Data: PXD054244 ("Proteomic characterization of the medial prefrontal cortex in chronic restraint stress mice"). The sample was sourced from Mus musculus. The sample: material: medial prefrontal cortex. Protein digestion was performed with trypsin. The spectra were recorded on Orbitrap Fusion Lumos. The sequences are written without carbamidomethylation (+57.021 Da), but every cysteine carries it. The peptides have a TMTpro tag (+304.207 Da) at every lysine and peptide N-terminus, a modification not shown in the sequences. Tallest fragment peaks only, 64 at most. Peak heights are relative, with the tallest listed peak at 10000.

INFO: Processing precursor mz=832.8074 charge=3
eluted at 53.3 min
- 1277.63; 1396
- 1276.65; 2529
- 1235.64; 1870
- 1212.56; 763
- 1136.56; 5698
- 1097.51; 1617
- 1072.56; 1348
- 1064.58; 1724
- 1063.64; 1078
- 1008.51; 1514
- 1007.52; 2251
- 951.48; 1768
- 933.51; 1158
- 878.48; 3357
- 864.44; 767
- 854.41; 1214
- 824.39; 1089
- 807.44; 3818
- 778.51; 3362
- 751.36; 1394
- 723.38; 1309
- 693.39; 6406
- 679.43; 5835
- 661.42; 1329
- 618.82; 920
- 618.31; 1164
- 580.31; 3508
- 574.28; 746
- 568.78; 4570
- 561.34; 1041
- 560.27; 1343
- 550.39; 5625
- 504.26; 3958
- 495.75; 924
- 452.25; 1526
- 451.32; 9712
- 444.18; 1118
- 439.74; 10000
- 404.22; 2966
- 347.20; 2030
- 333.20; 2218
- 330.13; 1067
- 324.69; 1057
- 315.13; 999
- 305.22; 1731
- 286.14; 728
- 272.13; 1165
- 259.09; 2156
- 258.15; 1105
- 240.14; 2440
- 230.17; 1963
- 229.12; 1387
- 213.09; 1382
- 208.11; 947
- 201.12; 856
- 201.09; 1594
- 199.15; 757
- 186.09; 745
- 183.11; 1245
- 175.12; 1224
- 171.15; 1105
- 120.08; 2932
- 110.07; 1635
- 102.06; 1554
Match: M[Oxidation]QINAEEVVVGDLVEVK - confident, 99%
Modified residues: oxidation on M1 | Monoisotopic mass: 2495.3802 Da | Precursor error: +8.1 ppm | Explained intensity: 47% | Backbone bonds with an ion: 13 of 16 | Stretches of unproven order: G11-L13
Peak identities:
102.06	imm E
272.13	int(VGD)
286.14	int(GDL)
305.22	intact tag
315.13	int(NAE)
330.13	int(AEE)
444.18	int(NAEE)
451.32	y1
452.25	b1
550.39	y2
580.31	b2
661.42	y3-H2O
679.43	y3
693.39	b3
778.51	y4
807.44	b4
878.48	b5
1007.52	b6
1063.64	y7
1072.56	b7-CH4SO
1136.56	b7
1235.64	b8